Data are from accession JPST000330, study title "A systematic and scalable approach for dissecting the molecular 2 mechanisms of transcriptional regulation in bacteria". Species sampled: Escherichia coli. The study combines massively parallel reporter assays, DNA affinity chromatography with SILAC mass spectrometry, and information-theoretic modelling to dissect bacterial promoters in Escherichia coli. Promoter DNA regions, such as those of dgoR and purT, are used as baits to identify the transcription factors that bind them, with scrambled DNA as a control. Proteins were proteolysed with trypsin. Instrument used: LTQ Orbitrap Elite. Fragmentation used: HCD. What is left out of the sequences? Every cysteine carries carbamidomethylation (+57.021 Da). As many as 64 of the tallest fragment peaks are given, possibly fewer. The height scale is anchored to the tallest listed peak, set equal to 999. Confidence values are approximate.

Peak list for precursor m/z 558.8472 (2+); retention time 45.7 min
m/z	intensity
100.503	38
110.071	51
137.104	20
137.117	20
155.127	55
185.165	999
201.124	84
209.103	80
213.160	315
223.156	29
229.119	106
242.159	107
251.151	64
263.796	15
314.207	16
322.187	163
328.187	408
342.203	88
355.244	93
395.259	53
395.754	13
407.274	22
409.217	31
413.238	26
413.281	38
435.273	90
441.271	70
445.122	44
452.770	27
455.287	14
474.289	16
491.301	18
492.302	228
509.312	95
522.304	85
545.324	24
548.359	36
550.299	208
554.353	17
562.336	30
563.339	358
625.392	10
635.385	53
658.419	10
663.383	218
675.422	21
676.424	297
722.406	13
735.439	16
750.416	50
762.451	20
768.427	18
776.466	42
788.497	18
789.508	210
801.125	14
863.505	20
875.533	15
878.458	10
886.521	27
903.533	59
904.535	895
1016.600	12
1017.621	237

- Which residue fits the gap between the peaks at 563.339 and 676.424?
  The spacing of 113.085 matches leucine or isoleucine (L/I), whose residue mass is 113.084.

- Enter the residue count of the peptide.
  10 amino acid residues.

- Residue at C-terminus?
  Lysine (K)

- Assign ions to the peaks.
  Imm-H = 110.071; y_1-H2O = 137.117; y_1 = 155.127; a_2 = 185.165; int IS = 201.124; int AH = 209.103; b_2 = 213.160; int HI-CO = 223.156; int LD = 229.119; y_2 = 242.159; int HI = 251.151; int IAH = 322.187; b_3 = 328.187; int LDL = 342.203; y_3 = 355.244; y_7²⁺ = 395.259; int AHIS = 409.217; int DLIA = 413.238; int LIAH = 435.273; b_4 = 441.271; y_8²⁺ = 452.770; int LDLI = 455.287; y_4-H2O = 474.289; y_4 = 492.302; y_9²⁺ = 509.312; y_5-H2O = 545.324; b_5 = 554.353; y_5 = 563.339; b_6 = 625.392; y_6-H2O = 658.419; y_6 = 676.424; b_7 = 762.451; y_7 = 789.508; b_8 = 875.533; y_8-H2O = 886.521; y_8 = 904.535; y_9 = 1017.621

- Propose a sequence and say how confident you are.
  VLDLIAHISK(+8.01)
Probability: 99%

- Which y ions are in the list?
  y1, y2, y3, y4, y5, y6, y7, y8 and y9.

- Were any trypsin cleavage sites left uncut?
  Zero missed sites.